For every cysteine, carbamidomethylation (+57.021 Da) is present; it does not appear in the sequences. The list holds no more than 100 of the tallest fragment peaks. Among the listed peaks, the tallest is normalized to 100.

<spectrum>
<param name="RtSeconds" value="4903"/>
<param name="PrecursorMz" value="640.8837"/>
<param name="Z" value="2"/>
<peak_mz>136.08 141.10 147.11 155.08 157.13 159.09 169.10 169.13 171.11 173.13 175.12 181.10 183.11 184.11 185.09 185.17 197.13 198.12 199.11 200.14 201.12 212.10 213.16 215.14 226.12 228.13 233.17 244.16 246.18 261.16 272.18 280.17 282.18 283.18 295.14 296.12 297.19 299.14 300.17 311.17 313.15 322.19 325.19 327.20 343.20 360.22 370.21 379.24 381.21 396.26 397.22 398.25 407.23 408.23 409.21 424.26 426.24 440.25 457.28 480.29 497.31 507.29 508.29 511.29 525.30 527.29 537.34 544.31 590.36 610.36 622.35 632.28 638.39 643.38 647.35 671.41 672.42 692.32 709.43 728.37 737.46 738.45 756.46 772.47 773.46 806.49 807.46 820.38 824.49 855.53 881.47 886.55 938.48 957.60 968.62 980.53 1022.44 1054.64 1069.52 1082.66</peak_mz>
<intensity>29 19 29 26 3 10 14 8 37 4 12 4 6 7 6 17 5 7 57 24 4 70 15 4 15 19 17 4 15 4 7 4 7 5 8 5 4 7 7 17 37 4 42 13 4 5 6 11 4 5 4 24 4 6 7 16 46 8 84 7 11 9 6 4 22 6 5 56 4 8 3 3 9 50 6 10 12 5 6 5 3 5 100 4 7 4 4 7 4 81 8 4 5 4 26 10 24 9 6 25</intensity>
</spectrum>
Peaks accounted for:
mz,ion
147.11,y1
246.18,y2
360.22,y3
457.28,y4
544.31,y5
643.38,y6
322.19,y6 2+
756.46,y7
855.53,y8
968.62,y9
1082.66,y10
590.36,y11 2+
199.11,b2
313.15,b3
426.24,b4
525.30,b5
638.39,b6
737.46,b7
824.49,b8
343.20,y3-NH3
440.25,y4-NH3
527.29,y5-NH3
738.45,y7-H2O
181.10,b2-H2O
295.14,b3-H2O
296.12,b3-NH3
408.23,b4-H2O
507.29,b5-H2O
807.46,b8-NH3
171.11,a2
497.31,a5
184.11,int(PN-CO)
185.09,int(SP)
185.17,int(LV-CO)
200.14,int(NL-CO)
212.10,int(PN)
213.16,int(LV)
228.13,int(NL)
299.14,int(SPN)
311.17,int(PNV)
325.19,int(PNL)
327.20,int(NLV)
424.26,int(PNLV)
537.34,int(PNLVI)
Proposed peptide: TPNLVIVSPNVK (near certain, 99%)
PTMs: none
Theoretical neutral mass: 1279.7500 Da
Share of listed intensity explained: 69%
Bond coverage: 11 of 11
Organism: Bombyx mori
Neutral mass: 1279.753 Da
Order not fixed by the main ion series: none

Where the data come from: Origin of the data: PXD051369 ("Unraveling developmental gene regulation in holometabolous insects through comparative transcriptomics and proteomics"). Taxon: Bombyx mori. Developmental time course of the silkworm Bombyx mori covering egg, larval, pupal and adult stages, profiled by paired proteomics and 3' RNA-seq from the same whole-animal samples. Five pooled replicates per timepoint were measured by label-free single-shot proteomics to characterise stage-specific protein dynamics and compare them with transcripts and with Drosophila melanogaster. Proteolysis was carried out with trypsin. Peptides were fragmented with HCD and the spectra were recorded on Orbitrap Exploris 480.